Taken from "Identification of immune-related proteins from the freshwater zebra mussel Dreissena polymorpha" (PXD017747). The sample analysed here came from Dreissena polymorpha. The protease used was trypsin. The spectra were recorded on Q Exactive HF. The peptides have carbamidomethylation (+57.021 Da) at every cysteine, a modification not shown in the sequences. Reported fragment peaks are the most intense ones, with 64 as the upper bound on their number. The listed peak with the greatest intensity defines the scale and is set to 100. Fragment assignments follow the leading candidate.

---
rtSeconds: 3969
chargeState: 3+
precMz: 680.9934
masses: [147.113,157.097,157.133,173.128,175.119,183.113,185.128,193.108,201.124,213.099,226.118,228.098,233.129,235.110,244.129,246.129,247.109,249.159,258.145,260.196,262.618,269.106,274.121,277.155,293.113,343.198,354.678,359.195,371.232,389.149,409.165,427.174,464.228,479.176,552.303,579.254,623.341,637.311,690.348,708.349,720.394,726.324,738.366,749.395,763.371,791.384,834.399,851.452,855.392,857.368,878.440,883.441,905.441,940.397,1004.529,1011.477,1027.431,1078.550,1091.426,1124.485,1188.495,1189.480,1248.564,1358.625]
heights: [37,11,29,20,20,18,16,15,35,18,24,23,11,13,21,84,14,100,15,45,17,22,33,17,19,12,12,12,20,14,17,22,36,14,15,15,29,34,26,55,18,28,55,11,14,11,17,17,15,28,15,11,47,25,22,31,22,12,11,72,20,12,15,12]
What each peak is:
a2 249.159
y6 738.366
y2 260.196
y1 147.113
y8 1011.477
y5 623.341
y3-H2O 371.232
b6 720.394
y7 851.452
b2 277.155
y4 552.303
internal-DAYE 479.176
internal-CLD 389.149
y11-CH4SO 1358.625
internal-DKV 343.198
Top hit: YLDKVTYM[+15.9949]CLDAYELK, 0.99
Elemental formula: C92H141N19O29S2
Error: -0.0 ppm
Backbone bonds with an ion: 9 of 15
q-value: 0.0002
Protein match: Sushi, von Willebrand factor type A, EGF and pentraxin domain-containing protein 1 (DPMN_082738, A0A9D3Y9T2)
Protein positions: 3161-3176
Measured neutral mass: 2039.958 Da
Probably co-isolated: HM[+15.9949]ASPLAM[+15.9949]PSMMFDSMAR, charge 3, m/z 681.62; its peaks: y1 175.119, y4 464.228, y5 579.254, y6 726.324, y7 857.368